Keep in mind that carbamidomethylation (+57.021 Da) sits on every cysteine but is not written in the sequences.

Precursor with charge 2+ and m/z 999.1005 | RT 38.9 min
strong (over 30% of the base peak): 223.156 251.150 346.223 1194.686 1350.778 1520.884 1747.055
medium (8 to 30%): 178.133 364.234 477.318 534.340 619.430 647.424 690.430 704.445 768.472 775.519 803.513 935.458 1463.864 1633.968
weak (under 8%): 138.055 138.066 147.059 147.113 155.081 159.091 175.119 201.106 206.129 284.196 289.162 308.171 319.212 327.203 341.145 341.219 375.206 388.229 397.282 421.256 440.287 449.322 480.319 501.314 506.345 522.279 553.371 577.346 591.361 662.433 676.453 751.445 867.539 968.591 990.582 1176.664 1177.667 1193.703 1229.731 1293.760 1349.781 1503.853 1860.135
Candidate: HILLGIGVPQ[Deamidated]TVPGLIVNR
Match probability: 98%
Other possibilities: n/a
Mods: deamidation on Q10; Theoretical neutral mass: 1996.1833 Da; Error: +1.6 ppm; Cleavages seen: 15 of 18; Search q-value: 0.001; Species: Trichuris suis; Measured neutral mass: 1996.186 Da; Order not fixed by the main ion series: P9-Q10, P13-L15
Peak assignments:
- 155.08: int. PG
- 175.12: y1
- 223.16: a2
- 251.15: b2
- 284.20: int. LLG
- 289.16: y2
- 327.20: int. IVN
- 341.22: int. LGIG
- 346.22: b3-H2O
- 364.23: b3
- 388.23: y3
- 397.28: int. ILLG
- 440.29: int. LIVN
- 449.32: a4
- 477.32: b4
- 480.32: int. PGLIV
- 501.31: y4
- 506.35: a5
- 534.34: b5
- 619.43: a6
- 647.42: b6
- 676.45: a7
- 704.45: b7
- 751.45: y7-NH3
- 768.47: y7
- 775.52: a8
- 803.51: b8
- 867.54: y8
- 968.59: y9
- 990.58: prec-NH3²⁺
- 1176.66: y11-H2O
- 1177.67: y11-NH3
- 1194.69: y11
- 1229.73: b12
- 1293.76: y12
- 1350.78: y13
- 1463.86: y14
- 1503.85: y15-NH3
- 1520.88: y15
- 1633.97: y16
- 1747.06: y17
- 1860.14: y18

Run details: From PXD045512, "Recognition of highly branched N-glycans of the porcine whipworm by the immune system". In terms of species, the sample is from Trichuris suis. Digest: trypsin. MS instrument: Q Exactive.